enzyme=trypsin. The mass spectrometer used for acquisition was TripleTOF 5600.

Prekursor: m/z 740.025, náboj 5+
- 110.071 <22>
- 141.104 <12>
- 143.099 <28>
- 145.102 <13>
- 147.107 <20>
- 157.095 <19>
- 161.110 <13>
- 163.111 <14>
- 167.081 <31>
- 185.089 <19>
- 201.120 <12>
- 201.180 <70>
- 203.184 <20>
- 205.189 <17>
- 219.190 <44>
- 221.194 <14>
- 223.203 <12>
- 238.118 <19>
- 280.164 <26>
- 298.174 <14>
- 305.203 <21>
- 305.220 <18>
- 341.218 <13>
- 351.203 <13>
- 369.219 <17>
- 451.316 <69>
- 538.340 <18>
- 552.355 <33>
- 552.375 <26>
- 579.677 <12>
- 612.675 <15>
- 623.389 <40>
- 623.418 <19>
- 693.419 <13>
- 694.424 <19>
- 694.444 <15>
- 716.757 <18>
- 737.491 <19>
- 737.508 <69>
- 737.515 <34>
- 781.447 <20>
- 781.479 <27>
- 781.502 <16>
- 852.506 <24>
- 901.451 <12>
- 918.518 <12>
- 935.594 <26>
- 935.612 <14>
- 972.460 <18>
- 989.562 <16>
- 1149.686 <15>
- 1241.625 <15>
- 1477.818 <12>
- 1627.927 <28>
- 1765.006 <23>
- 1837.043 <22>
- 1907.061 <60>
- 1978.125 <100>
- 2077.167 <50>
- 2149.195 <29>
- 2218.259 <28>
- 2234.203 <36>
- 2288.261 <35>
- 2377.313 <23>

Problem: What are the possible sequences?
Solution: (itraq8)-K(itraq8)PTPPQQQNHAAAVASAAVAPSLASAATK(itraq8) (prob. 0.99)

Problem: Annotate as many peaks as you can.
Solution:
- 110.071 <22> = imm(H)
- 141.104 <12> = ?
- 143.099 <28> = ?
- 145.102 <13> = ?
- 147.107 <20> = ?
- 157.095 <19> = ?
- 161.110 <13> = ?
- 163.111 <14> = ?
- 167.081 <31> = ?
- 185.089 <19> = ?
- 201.120 <12> = ?
- 201.180 <70> = ?
- 203.184 <20> = ?
- 205.189 <17> = ?
- 219.190 <44> = ?
- 221.194 <14> = ?
- 223.203 <12> = ?
- 238.118 <19> = ?
- 280.164 <26> = internal PSL-H2O
- 298.174 <14> = internal PSL
- 305.203 <21> = ?
- 305.220 <18> = ?
- 341.218 <13> = ?
- 351.203 <13> = ?
- 369.219 <17> = ?
- 451.316 <69> = y1
- 538.340 <18> = ?
- 552.355 <33> = ?
- 552.375 <26> = y2
- 579.677 <12> = ?
- 612.675 <15> = b11+++
- 623.389 <40> = ?
- 623.418 <19> = ?
- 693.419 <13> = b7++
- 694.424 <19> = ?
- 694.444 <15> = y4
- 716.757 <18> = ?
- 737.491 <19> = ?
- 737.508 <69> = ?
- 737.515 <34> = b1
- 781.447 <20> = ?
- 781.479 <27> = y5
- 781.502 <16> = ?
- 852.506 <24> = y6
- 901.451 <12> = ?
- 918.518 <12> = b11++
- 935.594 <26> = ?
- 935.612 <14> = b3
- 972.460 <18> = ?
- 989.562 <16> = b13++
- 1149.686 <15> = y9
- 1241.625 <15> = ?
- 1477.818 <12> = ?
- 1627.927 <28> = b9
- 1765.006 <23> = b10
- 1837.043 <22> = ?
- 1907.061 <60> = b12
- 1978.125 <100> = b13
- 2077.167 <50> = b14
- 2149.195 <29> = ?
- 2218.259 <28> = b16-NH3
- 2234.203 <36> = ?
- 2288.261 <35> = b17-H2O
- 2377.313 <23> = b18

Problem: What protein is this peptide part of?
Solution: Activator of Hsp90 ATPase AHSA1-like N-terminal domain-containing protein (Ahy_A06g026620, A0A445CL31), residues 177 to 205.

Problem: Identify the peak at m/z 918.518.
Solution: The signal at m/z 918.518 is annotated b11++: the first 11 residues (KPTPPQQQNHA), charge 2+.

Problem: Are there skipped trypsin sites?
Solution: It has none.

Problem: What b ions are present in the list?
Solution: b1, b3, b7, b9, b10, b11, b12, b13, b14 and b18.